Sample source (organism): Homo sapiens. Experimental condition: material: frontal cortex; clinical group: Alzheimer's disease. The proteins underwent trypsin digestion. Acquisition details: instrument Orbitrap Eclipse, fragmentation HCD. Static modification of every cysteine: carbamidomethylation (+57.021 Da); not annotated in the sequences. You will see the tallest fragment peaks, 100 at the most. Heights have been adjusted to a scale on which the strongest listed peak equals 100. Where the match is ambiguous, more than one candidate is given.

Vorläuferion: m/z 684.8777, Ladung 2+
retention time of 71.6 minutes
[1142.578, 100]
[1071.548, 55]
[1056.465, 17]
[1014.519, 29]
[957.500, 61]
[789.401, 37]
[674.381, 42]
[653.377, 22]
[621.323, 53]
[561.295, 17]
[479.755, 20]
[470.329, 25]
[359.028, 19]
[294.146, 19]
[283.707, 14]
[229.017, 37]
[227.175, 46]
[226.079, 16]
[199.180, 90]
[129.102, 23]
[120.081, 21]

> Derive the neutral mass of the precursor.
From (m/z − 1.00728) × 2 we get 1367.741 Da.

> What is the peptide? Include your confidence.
#1 ILAGGPADLSGELR (confidence 99%)

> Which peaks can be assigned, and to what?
[(1142.578, "y(12)"), (199.180, "a(2)"), (957.500, "y(9)"), (1071.548, "y(11)"), (227.175, "b(2)"), (674.381, "y(6)"), (789.401, "y(7)"), (1014.519, "y(10)"), (561.295, "y(5)")]

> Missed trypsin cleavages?
Missed cleavages: none.

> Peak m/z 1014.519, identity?
Identity of m/z 1014.519: y(10) - the last 10 residues (GPADLSGELR), charge 1+.

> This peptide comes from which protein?
Disks large homolog 3 (DLG3, Q92796), residues 414 to 427; the same sequence is also encoded elsewhere (other genes: 2).